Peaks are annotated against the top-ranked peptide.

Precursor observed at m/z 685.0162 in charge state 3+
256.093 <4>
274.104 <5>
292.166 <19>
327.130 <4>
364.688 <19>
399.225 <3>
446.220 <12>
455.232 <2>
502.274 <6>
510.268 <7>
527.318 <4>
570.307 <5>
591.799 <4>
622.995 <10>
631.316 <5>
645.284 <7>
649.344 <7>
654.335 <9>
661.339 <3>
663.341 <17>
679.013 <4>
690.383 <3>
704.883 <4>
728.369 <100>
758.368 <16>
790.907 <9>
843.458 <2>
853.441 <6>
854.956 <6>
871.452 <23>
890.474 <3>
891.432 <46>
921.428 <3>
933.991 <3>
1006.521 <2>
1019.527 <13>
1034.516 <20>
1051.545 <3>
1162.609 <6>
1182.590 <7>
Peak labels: 502.274 [y4]; 631.316 [y5 +E]; 728.369 [y6 +P]; 364.688 [y6 2+]; 891.432 [y7 +Y]; 446.220 [y7 2+]; 1019.527 [y8 +K]; 510.268 [y8 2+]; 1182.590 [y9 +Y]; 591.799 [y9 2+]; 704.883 [y11 2+ +II]; 790.907 [y13 2+ +GD]; 854.956 [y14 2+ +K]; 890.474 [y15 2+ +A]; 933.991 [y16 2+ +S]; 622.995 [y16 3+]; 661.339 [y17 3+ +D]; 274.104 [b3 +ADS]; 645.284 [b7]; 758.368 [b8 +I]; 871.452 [b9 +I]; 1034.516 [b10 +Y]; 1162.609 [b11 +K]; 663.341 [b12 2+ +Y]; 256.093 [b3-H2O]; 327.130 [b4-H2O]; 853.441 [b9-H2O]; 654.335 [b12-H2O 2+]; 843.458 [a9]; 1006.521 [a10]; 679.013 [precursor-H2O 3+]; 292.166 [internal YK]; 399.225 [internal GDII]; 455.232 [internal YKY]
Ranked matches:
  ADSAKGDIIYKYPENNVR, 99%
Modifications: none
Elemental formula: C90H141N25O30
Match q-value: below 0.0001
Protein match: Antifreeze protein (MXAN_5582, Q1D0V2)
Position in protein: 19-36
Order taken from the database: G6-D7, N15-R18

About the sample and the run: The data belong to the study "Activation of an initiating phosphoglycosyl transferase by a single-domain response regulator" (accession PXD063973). Taxonomy: Myxococcus xanthus DK 1622. Sample details: strain: DK1622 background; material: cells. The protein sample was treated with trypsin for digestion. Fragmentation was carried out by HCD, with Orbitrap Exploris 480 as the instrument.